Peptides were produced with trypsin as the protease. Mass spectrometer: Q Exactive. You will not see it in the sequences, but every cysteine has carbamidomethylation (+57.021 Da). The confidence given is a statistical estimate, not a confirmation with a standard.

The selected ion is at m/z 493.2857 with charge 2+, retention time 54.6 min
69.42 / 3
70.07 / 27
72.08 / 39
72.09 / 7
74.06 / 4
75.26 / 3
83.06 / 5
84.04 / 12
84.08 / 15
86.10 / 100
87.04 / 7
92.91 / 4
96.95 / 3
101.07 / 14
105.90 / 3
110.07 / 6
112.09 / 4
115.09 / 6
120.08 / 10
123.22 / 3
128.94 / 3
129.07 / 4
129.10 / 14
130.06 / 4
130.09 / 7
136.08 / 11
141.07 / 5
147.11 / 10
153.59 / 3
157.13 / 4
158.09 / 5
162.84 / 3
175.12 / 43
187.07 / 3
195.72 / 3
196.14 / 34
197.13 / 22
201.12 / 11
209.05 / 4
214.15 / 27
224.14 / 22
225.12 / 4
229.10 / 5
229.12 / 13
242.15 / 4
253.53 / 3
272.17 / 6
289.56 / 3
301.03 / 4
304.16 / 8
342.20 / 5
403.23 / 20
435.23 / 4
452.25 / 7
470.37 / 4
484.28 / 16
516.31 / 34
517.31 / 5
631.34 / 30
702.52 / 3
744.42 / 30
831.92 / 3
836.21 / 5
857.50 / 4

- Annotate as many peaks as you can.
  y1 +R 175.12; y2 +E 304.16; y3 +V 403.23; y4 +I 516.31; y5 +D 631.34; y6 +L 744.42; y7 +L 857.50; b2 +QL 242.15; y1-NH3 158.09; b2-H2O 224.14; b2-NH3 225.12; b4-H2O 452.25; a1 101.07; a2 214.15; parent-H2O 2+ 484.28; internal LD-CO 201.12; internal LD 229.12; internal LLD 342.20; imm(V) 72.08; imm(E-H2O) 84.04; imm(L/I) 86.10; imm(R-NH3) 112.09

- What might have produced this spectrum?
  QLLDIVER, 0.99